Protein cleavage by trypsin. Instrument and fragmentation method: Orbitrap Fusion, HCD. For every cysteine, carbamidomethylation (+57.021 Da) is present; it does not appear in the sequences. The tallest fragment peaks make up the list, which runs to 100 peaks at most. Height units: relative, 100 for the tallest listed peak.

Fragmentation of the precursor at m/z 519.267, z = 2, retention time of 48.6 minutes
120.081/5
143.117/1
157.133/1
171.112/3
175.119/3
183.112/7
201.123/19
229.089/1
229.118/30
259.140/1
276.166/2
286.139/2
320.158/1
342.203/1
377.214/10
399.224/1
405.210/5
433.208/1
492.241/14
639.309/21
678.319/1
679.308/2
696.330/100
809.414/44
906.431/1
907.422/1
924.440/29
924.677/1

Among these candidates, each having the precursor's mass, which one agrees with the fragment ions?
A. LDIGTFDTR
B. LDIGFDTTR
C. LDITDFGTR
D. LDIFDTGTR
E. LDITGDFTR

Answer: B
Matched b and y fragment ions: 11 for A, 13 for B, 8 for C, 8 for D and 8 for E.

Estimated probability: 99%
Peak labels: 120.081 imm(F), 143.117 internal IG-CO, 171.112 internal IG, 175.119 y1, 201.123 a2, 229.118 b2, 259.140 y2-NH3, 276.166 y2, 286.139 internal DIG, 320.158 y5++, 342.203 b3, 377.214 y3, 399.224 b4, 405.210 y7++, 433.208 internal DIGF, 492.241 y4, 639.309 y5, 678.319 y6-H2O, 679.308 y6-NH3, 696.330 y6, 809.414 y7, 906.431 y8-H2O, 907.422 y8-NH3, 924.440 y8